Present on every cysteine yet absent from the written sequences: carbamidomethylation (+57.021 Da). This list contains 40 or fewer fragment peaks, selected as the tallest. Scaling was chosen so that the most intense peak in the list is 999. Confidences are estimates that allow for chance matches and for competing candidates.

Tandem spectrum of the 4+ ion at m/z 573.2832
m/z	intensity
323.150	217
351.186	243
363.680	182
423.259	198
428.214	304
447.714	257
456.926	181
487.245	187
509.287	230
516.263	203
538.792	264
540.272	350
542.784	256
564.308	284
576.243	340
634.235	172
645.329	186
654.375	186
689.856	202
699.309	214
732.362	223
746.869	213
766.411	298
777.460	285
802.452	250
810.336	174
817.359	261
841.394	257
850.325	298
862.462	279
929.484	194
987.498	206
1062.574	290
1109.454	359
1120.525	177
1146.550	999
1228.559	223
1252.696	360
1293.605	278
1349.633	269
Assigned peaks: {"423.259": "y(3) +YIK", "689.856": "y(11)++", "746.869": "y(12)++ +N", "351.186": "b(3) +RGH", "1062.574": "y(8)-NH3"}
Assignment: RGHSVCTNPSDKWVQDYIK
Posterior probability: 60%
Alternatives: none found
Observed mass: 2289.104 Da

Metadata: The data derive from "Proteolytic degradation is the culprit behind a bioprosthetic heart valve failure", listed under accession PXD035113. The origin of the sample is Homo sapiens. The protease here was trypsin. MS instrument: maXis.